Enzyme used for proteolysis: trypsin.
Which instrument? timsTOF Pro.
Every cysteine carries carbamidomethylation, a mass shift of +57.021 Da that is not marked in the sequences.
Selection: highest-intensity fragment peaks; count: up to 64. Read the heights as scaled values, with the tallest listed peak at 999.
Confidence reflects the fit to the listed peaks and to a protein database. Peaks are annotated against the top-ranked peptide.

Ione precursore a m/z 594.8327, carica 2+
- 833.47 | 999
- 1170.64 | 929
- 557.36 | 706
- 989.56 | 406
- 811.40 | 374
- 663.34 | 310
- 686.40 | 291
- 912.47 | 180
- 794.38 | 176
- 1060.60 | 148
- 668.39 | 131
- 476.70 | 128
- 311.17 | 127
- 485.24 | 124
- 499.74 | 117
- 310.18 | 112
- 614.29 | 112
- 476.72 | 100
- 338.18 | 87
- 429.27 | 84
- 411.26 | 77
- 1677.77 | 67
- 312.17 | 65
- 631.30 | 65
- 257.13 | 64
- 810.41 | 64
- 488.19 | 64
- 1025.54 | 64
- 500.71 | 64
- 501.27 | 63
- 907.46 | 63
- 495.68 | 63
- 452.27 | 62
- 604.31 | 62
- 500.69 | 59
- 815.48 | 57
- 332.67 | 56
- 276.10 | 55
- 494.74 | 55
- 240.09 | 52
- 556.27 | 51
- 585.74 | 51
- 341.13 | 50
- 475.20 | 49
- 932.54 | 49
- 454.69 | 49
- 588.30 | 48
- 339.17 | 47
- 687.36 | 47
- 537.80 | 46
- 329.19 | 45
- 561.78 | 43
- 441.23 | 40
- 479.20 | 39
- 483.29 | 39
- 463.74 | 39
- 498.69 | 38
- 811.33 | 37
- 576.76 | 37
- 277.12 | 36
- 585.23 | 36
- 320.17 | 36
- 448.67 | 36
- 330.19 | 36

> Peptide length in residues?
Number of residues: 11.

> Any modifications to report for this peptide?
Modifications to report: none.

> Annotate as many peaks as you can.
{"y5+": 557.36, "y6+": 686.40, "y7+": 833.47, "y8+": 932.54, "y9+": 989.56, "y10+": 1060.60, "b3+": 257.13, "y6-H2O+": 668.39, "b3-NH3+": 240.09, "b4-NH3+": 339.17, "b6-H2O+": 614.29, "int FE": 277.12, "int EPTI": 441.23}

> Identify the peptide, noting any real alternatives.
QAGVFEPTIVK
ID confidence: 0.99
Close rivals: none